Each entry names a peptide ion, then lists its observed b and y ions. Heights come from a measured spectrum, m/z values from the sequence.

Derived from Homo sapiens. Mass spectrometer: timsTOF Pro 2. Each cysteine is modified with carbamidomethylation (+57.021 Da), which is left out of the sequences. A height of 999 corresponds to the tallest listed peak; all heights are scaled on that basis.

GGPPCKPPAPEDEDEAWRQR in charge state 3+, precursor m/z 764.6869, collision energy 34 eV
m_z=423.222 intensity=365 assignment=y6++
m_z=469.186 intensity=260 assignment=b5
m_z=545.257 intensity=346 assignment=y8++
m_z=597.281 intensity=383 assignment=b6
m_z=602.771 intensity=440 assignment=y9++
m_z=694.334 intensity=331 assignment=b7
m_z=715.818 intensity=223 assignment=y11++
m_z=716.395 intensity=166 assignment=y5
m_z=751.337 intensity=355 assignment=y12++
m_z=799.863 intensity=355 assignment=y13++
m_z=845.438 intensity=260 assignment=y6
m_z=848.390 intensity=999 assignment=y14++
m_z=862.424 intensity=303 assignment=b9
m_z=912.437 intensity=232 assignment=y15++
m_z=992.453 intensity=260 assignment=y16++
m_z=995.442 intensity=251 assignment=b18++
m_z=1040.979 intensity=653 assignment=y17++
m_z=1059.471 intensity=350 assignment=b19++

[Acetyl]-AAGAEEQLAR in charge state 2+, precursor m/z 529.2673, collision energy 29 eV
m_z=313.151 intensity=642 assignment=b4
m_z=442.193 intensity=634 assignment=b5
m_z=487.299 intensity=452 assignment=y4
m_z=616.341 intensity=864 assignment=y5
m_z=745.384 intensity=999 assignment=y6
m_z=812.378 intensity=476 assignment=b8
m_z=816.421 intensity=523 assignment=y7
m_z=873.442 intensity=531 assignment=y8
m_z=883.416 intensity=912 assignment=b9

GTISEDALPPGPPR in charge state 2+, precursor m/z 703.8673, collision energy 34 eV
m_z=272.172 intensity=20 assignment=y2
m_z=369.224 intensity=60 assignment=y3
m_z=426.246 intensity=87 assignment=y4
m_z=488.235 intensity=102 assignment=b5
m_z=523.299 intensity=55 assignment=y5
m_z=603.262 intensity=84 assignment=b6
m_z=620.352 intensity=999 assignment=y6
m_z=674.299 intensity=102 assignment=b7
m_z=733.436 intensity=137 assignment=y7
m_z=787.383 intensity=27 assignment=b8
m_z=804.473 intensity=91 assignment=y8
m_z=884.436 intensity=37 assignment=b9
m_z=919.500 intensity=16 assignment=y9
m_z=1048.542 intensity=32 assignment=y10
m_z=1135.563 intensity=55 assignment=b12
m_z=1135.574 intensity=34 assignment=y11
m_z=1248.658 intensity=42 assignment=y12